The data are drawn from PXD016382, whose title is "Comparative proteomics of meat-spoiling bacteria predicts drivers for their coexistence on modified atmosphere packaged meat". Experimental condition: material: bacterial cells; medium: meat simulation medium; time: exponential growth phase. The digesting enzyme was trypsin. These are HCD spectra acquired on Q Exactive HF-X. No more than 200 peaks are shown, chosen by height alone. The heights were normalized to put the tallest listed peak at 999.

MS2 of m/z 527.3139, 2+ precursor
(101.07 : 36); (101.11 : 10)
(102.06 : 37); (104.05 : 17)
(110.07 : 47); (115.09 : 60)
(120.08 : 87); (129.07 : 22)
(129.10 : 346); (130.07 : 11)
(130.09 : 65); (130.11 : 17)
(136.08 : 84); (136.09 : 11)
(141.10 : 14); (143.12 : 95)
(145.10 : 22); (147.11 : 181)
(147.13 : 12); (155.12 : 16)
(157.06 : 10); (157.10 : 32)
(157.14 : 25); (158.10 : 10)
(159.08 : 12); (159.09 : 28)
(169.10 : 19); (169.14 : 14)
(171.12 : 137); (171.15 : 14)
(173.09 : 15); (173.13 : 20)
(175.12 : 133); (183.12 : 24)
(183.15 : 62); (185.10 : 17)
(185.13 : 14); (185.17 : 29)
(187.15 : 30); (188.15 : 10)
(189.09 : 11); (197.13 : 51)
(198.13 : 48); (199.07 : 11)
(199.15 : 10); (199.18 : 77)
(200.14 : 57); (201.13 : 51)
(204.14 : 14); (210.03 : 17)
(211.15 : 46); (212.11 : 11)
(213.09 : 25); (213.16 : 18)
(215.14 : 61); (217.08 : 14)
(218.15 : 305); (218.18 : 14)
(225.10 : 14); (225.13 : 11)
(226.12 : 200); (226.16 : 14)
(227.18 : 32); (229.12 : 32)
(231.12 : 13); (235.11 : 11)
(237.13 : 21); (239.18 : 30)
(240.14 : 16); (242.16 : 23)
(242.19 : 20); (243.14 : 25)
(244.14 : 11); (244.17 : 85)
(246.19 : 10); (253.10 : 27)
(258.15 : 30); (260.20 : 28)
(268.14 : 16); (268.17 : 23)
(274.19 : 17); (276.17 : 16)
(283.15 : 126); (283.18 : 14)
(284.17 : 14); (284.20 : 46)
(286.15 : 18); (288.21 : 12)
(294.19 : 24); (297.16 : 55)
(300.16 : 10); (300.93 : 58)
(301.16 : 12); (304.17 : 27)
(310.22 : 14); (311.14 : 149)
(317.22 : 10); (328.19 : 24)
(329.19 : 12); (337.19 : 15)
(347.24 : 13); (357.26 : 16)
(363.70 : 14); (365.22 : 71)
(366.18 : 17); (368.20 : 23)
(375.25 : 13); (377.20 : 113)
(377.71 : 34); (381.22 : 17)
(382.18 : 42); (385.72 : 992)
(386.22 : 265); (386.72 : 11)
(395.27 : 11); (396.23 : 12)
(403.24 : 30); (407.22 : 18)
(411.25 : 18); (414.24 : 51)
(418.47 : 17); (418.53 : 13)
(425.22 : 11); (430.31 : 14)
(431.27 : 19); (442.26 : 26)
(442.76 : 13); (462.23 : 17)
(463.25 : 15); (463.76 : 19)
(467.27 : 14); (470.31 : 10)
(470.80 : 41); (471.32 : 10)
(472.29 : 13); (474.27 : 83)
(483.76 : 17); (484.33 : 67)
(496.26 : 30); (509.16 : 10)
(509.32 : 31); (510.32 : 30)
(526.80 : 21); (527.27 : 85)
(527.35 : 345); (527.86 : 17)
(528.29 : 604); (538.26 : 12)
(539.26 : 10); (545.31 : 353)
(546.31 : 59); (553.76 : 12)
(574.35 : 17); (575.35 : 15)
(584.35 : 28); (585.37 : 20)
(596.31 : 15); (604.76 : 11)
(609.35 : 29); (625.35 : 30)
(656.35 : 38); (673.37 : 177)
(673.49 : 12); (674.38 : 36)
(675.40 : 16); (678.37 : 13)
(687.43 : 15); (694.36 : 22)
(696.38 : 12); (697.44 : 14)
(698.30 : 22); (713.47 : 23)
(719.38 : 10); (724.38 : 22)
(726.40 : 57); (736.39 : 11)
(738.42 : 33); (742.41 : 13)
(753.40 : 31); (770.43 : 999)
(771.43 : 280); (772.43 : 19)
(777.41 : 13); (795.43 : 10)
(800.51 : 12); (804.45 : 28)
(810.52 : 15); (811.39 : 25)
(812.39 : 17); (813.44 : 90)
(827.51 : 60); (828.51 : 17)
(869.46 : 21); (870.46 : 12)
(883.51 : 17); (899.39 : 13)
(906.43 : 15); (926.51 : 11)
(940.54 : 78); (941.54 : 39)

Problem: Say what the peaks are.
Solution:
* 175.12 = y1+ +R
* 304.17 = y2+ +E
* 403.24 = y3+ +V
* 474.27 = y4+ +A
* 545.31 = y5+ +A
* 673.37 = y6+ +Q
* 337.19 = y6++
* 770.43 = y7+ +P
* 385.72 = y7++
* 883.51 = y8+ +I
* 442.26 = y8++
* 940.54 = y9+ +G
* 171.12 = b2+ +IG
* 284.20 = b3+ +I
* 509.32 = b5+ +PQ
* 158.10 = y1-NH3+
* 656.35 = y6-NH3+
* 328.19 = y6-H2O++
* 753.40 = y7-NH3+
* 377.20 = y7-NH3++
* 143.12 = a2+
* 183.15 = int IP-CO
* 198.13 = int PQ-CO
* 201.13 = int VE-CO
* 211.15 = int IP
* 226.12 = int PQ
* 229.12 = int VE
* 242.16 = int AAV
* 268.17 = int GIP
* 297.16 = int PQA
* 300.16 = int AVE
* 368.20 = int PQAA
* 396.23 = int GIPQ
* 467.27 = int PQAAV
* 596.31 = int PQAAVE
* 101.07 = imm. Q
* 102.06 = imm. E
* 377.71 = y7-NH3++ iso1
* 386.22 = y7++ iso1
* 386.72 = y7++ iso2
* 442.76 = y8++ iso1
* 546.31 = y5+ iso1
* 674.38 = y6+ iso1
* 771.43 = y7+ iso1
* 772.43 = y7+ iso2
* 941.54 = y9+ iso1

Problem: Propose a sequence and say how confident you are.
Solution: IGIPQAAVER [0.99]